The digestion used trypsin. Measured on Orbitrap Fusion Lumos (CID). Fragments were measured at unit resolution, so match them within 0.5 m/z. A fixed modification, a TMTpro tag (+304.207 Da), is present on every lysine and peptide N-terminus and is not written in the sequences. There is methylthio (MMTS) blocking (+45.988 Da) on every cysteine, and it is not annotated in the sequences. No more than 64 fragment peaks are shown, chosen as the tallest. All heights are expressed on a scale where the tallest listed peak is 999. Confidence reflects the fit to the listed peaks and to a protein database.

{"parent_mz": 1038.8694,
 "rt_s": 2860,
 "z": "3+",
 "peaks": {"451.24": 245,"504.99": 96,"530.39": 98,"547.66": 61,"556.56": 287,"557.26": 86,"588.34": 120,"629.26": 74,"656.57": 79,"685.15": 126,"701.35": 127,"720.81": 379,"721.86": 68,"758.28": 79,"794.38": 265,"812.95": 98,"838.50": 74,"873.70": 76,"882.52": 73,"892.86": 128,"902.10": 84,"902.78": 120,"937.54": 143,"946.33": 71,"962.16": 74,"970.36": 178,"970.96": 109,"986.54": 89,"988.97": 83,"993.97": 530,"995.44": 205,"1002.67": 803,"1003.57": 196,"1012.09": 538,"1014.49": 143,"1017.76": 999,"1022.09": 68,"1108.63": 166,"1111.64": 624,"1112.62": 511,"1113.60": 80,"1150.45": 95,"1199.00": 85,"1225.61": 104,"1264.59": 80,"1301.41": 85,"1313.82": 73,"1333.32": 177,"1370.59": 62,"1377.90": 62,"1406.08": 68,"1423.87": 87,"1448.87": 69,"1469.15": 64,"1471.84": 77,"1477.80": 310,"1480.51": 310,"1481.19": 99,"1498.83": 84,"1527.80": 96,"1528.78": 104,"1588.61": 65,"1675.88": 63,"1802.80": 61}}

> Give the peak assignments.
451.24 (y1), 530.39 (b3), 556.56 (y7(2+)), 588.34 (y2), 629.26 (b4), 685.15 (b11(2+)), 701.35 (y3), 720.81 (b12(2+)), 758.28 (b5), 794.38 (b13(2+)), 873.70 (y13(2+)), 892.86 (b15-18(2+)), 902.10 (b15(2+)), 993.97 (b17-18(2+) or b17-17(2+)), 995.44 (y15-17(2+) or y15-18(2+)), 1002.67 (b17(2+)), 1014.49 (y6), 1108.63 (b9), 1111.64 (y7), 1112.62 (y7+i), 1150.45 (y18(2+)), 1199.00 (b21-17(2+) or b21-18(2+)), 1225.61 (y8), 1264.59 (b22(2+)), 1527.80 (y11), 1528.78 (y11+i), 1802.80 (b15)

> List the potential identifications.
GPAVEGGHVNM[Oxidation]AFSQSNPPSELHK - near certain, 99%

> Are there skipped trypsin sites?
Missed cleavages: none.

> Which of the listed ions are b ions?
b3, b4, b5, b9, b11, b12, b13, b15, b17 and b22.

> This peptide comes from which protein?
ALK tyrosine kinase receptor (ALK, Q9UM73), residues 1468 to 1491.